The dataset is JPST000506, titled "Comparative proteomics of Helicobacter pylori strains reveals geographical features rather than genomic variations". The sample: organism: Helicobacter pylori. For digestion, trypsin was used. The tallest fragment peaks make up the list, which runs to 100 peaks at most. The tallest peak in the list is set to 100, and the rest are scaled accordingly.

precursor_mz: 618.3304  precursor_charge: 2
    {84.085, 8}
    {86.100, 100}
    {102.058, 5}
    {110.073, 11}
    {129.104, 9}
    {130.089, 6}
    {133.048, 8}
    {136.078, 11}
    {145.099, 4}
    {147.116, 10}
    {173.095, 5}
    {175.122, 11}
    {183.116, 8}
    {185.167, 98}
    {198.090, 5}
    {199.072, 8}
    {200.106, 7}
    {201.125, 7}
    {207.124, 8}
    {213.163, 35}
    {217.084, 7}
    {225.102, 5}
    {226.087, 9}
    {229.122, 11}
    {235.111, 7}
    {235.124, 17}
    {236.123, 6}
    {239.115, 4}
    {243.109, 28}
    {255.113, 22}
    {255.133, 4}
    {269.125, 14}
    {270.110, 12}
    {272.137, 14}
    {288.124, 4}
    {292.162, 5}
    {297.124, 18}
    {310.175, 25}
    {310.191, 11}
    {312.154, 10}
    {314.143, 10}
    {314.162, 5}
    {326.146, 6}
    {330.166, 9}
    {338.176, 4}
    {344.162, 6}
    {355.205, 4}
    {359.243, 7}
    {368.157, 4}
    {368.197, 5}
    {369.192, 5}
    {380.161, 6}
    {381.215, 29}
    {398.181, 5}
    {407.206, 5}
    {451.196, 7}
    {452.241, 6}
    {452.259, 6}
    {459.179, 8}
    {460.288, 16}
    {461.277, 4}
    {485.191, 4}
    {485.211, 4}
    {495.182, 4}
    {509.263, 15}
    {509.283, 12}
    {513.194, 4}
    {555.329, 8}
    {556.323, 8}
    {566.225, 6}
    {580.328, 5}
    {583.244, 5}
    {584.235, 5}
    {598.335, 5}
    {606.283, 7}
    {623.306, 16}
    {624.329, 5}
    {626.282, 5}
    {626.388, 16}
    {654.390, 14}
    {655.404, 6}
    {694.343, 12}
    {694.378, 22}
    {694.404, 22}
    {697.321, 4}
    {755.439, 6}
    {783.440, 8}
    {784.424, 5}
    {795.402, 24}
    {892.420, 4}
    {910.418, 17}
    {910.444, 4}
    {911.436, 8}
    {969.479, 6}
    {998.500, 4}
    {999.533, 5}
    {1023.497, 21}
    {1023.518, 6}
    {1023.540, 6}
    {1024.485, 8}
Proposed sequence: IVLDTANGAAYK
Assignment confidence: 99%
Could also be: none
Chemical formula: C55H90N14O18
Theoretical neutral mass: 1234.6558 Da
Error: -7.7 ppm
Explained intensity: 34%
Bond coverage: 9 of 11
Precursor neutral mass: 1234.646 Da
Stretches of unproven order: I1-V2, Y11-K12
Fragment ions: 129.104 y1-H2O; 130.089 y1-NH3; 136.078 imm Y; 185.167 a2; 200.106 GAA internal; 213.163 b2; 243.109 ANG internal; 310.175 y2; 330.166 LDT internal; 381.215 y3; 452.259 y4; 509.263 y5; 606.283 y6-NH3; 623.306 y6; 694.343 y7; 784.424 b8; 795.402 y8; 892.420 y9-H2O; 910.418 y9; 1023.518 y10